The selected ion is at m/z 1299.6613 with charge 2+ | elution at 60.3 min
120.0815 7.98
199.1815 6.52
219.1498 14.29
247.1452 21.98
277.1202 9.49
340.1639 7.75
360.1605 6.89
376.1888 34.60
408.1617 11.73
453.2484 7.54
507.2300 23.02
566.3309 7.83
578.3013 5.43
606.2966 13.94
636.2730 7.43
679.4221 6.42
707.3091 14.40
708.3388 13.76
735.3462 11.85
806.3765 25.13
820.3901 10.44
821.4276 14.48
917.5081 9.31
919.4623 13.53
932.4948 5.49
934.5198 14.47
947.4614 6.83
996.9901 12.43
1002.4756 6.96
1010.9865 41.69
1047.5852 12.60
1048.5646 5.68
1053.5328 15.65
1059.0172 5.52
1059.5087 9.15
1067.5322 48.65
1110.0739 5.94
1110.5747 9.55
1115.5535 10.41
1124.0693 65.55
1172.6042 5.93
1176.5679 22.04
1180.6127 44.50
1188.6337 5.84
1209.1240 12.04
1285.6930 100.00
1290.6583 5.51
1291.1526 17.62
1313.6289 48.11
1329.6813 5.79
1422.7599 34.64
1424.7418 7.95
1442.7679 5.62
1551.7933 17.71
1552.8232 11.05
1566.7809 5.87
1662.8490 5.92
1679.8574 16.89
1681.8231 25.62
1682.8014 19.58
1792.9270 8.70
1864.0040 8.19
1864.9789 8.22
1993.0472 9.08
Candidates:
1) VFEMVEALQEHPRDPNQILIGY (99%)
Formula: C117H180N30O35S; Error: +5.1 ppm; Cleavages seen: 18 of 21
Ion assignments:
y8	917.5081
y10	1188.6337
y11	1285.6930
y12	1422.7599
y13	1551.7933
y14	1679.8574
y15	1792.9270
y16	1864.0040
y16++	932.4948
y17	1993.0472
b2	247.1452
b3	376.1888
b4	507.2300
b5	606.2966
b6	735.3462
b7	806.3765
b8	919.4623
b10	1176.5679
b11	1313.6289
b13	1566.7809
b14	1681.8231
b17++	1010.9865
b18++	1067.5322
b19++	1124.0693
b20++	1180.6127
b21++	1209.1240
y14-NH3	1662.8490
b17-NH3++	1002.4756
b18-NH3++	1059.0172
b19-NH3++	1115.5535
a2	219.1498
a5	578.3013
precursor-H2O++	1290.6583
precursor-NH3++	1291.1526
internal FE	277.1202
internal PNQ	340.1639
internal EMV	360.1605
internal FEM	408.1617
internal PNQI	453.2484
internal PNQIL	566.3309
internal PNQILI	679.4221
Imm-F	120.0815

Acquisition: Sample organism: Homo sapiens. Peptides were fragmented with HCD.